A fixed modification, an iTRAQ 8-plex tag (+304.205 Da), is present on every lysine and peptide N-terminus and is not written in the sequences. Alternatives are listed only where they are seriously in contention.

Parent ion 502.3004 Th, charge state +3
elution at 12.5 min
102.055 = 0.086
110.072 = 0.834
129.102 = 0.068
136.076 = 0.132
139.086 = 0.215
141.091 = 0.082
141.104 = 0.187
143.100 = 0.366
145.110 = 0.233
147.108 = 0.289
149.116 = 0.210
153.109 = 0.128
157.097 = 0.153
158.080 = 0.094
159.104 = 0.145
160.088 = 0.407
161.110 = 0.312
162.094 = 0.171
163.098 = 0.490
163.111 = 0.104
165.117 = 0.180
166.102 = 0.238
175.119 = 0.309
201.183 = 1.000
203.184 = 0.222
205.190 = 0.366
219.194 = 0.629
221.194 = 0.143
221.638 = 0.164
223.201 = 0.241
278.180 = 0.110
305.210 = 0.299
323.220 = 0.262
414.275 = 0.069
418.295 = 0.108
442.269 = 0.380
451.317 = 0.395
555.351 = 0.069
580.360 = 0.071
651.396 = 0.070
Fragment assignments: 110.07 imm H | 451.32 y1 | 442.27 b1 | 305.21 tag ion | 221.64 b1++ | 278.18 b2++ | 102.06 imm E | 580.36 y2 | 651.40 y3 | 414.28 a1 | 555.35 b2
Leading candidate: HLVEAAEK
Probability: 99%
Could also be: none
Modifications: only the fixed ones; Molecular formula: C53[13C]14H113N17[15N]2O19; Monoisotopic mass: 1503.8871 Da; Bonds covered: 5 of 7; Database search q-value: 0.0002; Source protein: Maturin (A0A3Q1GQ03); Neutral mass: 1503.879 Da; Residues whose order the peaks leave open: V3-A5

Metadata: The origin of the sample is Acanthochromis polyacanthus. The sample: material: whole brain; time: juvenile, 5 weeks old; extract: protein, tryptic peptides, SCX fractionated; mixed channels: control and elevated CO2 (short-term, long-term, inter-generational) for sensitive and tolerant parental phenotypes. Enzymatic digestion was performed using trypsin. What were the spectra measured on? Q Exactive HF.